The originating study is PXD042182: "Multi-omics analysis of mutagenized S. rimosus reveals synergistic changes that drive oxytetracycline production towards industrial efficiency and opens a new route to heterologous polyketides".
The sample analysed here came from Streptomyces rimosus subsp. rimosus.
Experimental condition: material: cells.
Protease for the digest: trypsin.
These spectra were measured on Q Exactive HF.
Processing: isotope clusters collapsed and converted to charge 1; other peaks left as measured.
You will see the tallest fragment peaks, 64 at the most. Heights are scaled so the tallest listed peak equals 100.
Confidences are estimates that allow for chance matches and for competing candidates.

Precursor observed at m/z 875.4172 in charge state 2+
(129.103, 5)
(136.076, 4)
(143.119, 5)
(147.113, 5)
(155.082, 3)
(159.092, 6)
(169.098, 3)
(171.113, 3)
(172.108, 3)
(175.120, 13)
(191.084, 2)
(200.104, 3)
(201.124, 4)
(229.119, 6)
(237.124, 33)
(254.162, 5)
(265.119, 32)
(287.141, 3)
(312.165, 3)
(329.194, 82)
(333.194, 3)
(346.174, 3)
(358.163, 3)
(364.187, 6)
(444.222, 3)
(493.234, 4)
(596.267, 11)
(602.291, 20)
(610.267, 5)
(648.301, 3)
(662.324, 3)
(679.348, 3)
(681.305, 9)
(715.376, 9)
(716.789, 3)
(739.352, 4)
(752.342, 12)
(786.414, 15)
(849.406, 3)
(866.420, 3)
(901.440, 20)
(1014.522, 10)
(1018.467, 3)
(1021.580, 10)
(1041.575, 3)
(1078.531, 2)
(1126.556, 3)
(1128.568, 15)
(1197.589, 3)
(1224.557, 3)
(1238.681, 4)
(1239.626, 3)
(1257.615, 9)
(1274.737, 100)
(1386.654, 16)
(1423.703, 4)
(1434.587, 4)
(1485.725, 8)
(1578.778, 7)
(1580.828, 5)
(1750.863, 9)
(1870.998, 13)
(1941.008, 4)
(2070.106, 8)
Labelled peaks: Y immonium (136.076), int. LG-CO (143.119), int. PG (155.082), int. LG (171.113), y1 (175.120), int. VE-CO (201.124), int. VE (229.119), a2 (237.124), b2 (265.119), y3-NH3 (312.165), y3 (329.194), b3-H2O (346.174), int. VEE (358.163), b3 (364.187), y4 (444.222), b4 (493.234), y6 (602.291), y7 (715.376), y8 (786.414), b7 (849.406), precursor-H2O(2+) (866.420), y9 (901.440), y10 (1014.522), y11 (1128.568), y12 (1257.615), y13 (1386.654), y14 (1485.725)
Rank 1: TYVEENLDALGTDPGR (very strong)
Modified residues: none
Mass error: -1.1 ppm
Explained intensity: 54%
Backbone bonds with an ion: 12 of 15
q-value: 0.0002
Protein match: 8-demethylnovobiocic acid synthase (novL2, A0ABY3YV07)
Location: 10-25
Order not shown by the fragments: T1-Y2, G11-T12, P14-G15